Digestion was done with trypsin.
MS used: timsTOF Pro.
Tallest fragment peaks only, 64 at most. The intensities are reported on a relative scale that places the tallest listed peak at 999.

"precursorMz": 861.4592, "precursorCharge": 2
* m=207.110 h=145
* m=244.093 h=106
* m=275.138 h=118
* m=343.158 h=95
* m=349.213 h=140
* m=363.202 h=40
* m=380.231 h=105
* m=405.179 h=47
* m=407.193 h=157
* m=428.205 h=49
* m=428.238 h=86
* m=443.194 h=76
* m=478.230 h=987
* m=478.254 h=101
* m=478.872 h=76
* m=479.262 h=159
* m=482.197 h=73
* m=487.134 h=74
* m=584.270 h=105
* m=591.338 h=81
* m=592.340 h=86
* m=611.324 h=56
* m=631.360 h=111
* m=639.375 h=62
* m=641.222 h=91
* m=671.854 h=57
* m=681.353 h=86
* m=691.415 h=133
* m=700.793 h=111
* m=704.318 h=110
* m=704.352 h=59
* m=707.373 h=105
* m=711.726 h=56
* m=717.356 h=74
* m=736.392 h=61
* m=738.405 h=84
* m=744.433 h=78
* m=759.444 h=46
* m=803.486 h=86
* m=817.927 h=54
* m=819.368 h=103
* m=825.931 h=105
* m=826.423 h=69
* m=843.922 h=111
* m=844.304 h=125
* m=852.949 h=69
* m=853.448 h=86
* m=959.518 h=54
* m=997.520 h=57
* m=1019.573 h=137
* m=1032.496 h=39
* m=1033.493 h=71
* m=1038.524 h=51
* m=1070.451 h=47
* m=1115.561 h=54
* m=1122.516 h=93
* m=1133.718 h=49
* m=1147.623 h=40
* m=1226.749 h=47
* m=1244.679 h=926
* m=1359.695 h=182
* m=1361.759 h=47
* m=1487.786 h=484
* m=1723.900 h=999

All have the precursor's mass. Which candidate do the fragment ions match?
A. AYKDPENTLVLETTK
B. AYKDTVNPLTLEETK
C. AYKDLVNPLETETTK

The answer is A, AYKDPENTLVLETTK. Counting the matched b and y ions gives 13 for A, 6 for B and 8 for C.

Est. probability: 90%
Peak labels: 207.11 (a2), 244.09 (int EN), 349.21 (y3), 363.20 (b3), 407.19 (int YKD), 478.23 (b4), 478.25 (y4), 591.34 (y5), 704.32 (b6), 803.49 (y7), 825.93 (y14^2+), 852.95 (p-17^2+), 853.45 (p-17^2+ isotope), 1032.50 (b9), 1147.62 (y10), 1244.68 (y11), 1359.70 (y12), 1487.79 (y13)